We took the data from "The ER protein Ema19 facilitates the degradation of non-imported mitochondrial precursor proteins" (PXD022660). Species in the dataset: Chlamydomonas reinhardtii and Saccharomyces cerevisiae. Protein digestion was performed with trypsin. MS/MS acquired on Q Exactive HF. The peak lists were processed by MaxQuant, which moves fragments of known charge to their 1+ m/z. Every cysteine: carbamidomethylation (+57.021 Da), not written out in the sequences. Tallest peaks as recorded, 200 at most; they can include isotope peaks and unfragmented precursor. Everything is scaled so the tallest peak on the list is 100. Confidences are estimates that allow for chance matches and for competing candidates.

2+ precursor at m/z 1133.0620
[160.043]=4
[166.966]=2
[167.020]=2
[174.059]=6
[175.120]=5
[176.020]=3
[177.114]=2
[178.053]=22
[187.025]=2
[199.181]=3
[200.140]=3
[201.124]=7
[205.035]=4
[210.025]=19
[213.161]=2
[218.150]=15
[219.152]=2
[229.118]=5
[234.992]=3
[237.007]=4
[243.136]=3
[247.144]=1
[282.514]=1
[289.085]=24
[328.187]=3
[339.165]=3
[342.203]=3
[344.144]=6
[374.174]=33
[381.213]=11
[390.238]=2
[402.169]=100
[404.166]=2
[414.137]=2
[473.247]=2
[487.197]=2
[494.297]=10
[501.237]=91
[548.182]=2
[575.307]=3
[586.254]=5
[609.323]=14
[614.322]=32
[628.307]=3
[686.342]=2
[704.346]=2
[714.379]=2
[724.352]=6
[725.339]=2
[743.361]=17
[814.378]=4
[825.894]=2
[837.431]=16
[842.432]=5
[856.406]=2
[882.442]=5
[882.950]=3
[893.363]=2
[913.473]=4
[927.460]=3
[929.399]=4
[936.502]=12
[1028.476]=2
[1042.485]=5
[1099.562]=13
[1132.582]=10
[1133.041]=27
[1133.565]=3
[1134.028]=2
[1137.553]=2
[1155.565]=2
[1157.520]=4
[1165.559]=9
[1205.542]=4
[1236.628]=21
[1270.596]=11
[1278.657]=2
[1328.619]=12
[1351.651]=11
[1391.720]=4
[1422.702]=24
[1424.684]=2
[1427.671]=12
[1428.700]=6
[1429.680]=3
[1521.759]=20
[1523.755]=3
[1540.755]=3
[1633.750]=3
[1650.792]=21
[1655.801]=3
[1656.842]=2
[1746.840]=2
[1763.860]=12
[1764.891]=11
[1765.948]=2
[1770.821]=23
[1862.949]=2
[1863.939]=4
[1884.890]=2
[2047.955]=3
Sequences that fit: {"[Carbamyl]-MDLVLEVADHYVLDDLYAK": "75%"}
Matched peaks: 218.150 [y(2)]; 381.213 [y(3)]; 494.297 [y(4)]; 609.323 [y(5)]; 724.352 [y(6)]; 837.431 [y(7)]; 936.502 [y(8)]; 1099.562 [y(9)]; 1236.628 [y(10)]; 1351.651 [y(11)]; 1422.702 [y(12)]; 1521.759 [y(13)]; 1650.792 [y(14)]; 825.894 [y(14)++]; 1763.860 [y(15)]; 882.442 [y(15)++]; 1862.949 [y(16)]; 1428.700 [b(12)]; 1884.890 [b(16)]; 2047.955 [b(17)]; 200.140 [y(2)-H2O]; 201.124 [y(2)-NH3]; 1633.750 [y(14)-NH3]; 1746.840 [y(15)-NH3]; 1523.755 [b(13)-H2O]; 328.187 [int(DLV)]; 342.203 [int(VLE)]; 344.144 [int(LDD)]; 219.152 [y(2) isotope]; 882.950 [y(15)++ isotope]; 1863.939 [y(16) isotope]